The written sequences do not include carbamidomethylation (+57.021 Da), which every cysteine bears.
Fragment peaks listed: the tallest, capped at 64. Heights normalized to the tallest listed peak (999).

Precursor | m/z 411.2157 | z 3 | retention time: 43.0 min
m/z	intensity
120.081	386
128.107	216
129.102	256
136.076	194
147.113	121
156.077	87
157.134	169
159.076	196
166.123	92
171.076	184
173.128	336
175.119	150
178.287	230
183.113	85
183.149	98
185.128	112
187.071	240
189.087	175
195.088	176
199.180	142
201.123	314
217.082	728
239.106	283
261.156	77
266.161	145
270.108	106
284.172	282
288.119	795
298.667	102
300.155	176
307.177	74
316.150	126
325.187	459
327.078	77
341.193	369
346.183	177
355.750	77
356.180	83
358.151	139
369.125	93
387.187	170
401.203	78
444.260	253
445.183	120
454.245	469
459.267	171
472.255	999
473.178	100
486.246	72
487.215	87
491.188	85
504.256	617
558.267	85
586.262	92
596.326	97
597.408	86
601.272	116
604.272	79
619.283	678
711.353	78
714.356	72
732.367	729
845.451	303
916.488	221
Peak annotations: {"y1": 147.113, "y2": 284.172, "y3": 341.193, "y4": 504.256, "y5": 619.283, "y6": 732.367, "y7": 845.451, "y8": 916.488, "b2": 201.123, "b3": 316.150, "b4": 387.187, "y1-H2O": 129.102, "y2-H2O": 266.161, "y4-H2O": 486.246, "y5-H2O": 601.272, "y6-H2O": 714.356, "y10-NH3²⁺": 558.267, "b2-H2O": 183.113, "a2": 173.128, "int(TDA-H2O)": 270.108, "int(TDA)": 288.119, "int(DAL)": 300.155, "int(YGH)": 358.151, "int(TDAL)": 401.203, "int(DYGH)": 473.178, "Imm-Y": 136.076}
Best match: VTDALLDYGHK
Estimated confidence: firm
Modifications: none
Calculated monoisotopic mass: 1230.6245 Da
Precursor mass error: +0.7 ppm
Explained intensity: 47%
Bonds covered: 9 of 10
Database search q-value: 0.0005
From protein: HTH-type transcriptional regulator ArgP (argP, P0A8S3)
Taxon: Escherichia coli
Order not shown by the fragments: V1-T2

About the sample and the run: The sample was prepared from Escherichia coli. The study develops and validates false-discovery-rate estimation for protein-protein interactions identified by crosslinking mass spectrometry in E. coli. In this dataset, complexes affinity-purified from E. coli K12 strains with endogenously SPA-tagged RpoB, NusG or YacL were crosslinked with the photoactivatable crosslinker sulfo-SDA. Crosslinked peptides were separated by size exclusion and acquired per fraction in duplicate injections to map the binding site of YacL on RNA polymerase. The sample: run type: fraction series; strain: K12; material: affinity pull-down eluate from cell lysate; genotype: SPA-tagged rpoB; treatment: anti-FLAG pull-down, bait RpoB; extract: sulfo-SDA crosslinked tryptic peptides, peptide size exclusion fraction; fraction: SEC fraction 11. Cleaved with trypsin. The instrument was Orbitrap Fusion Lumos.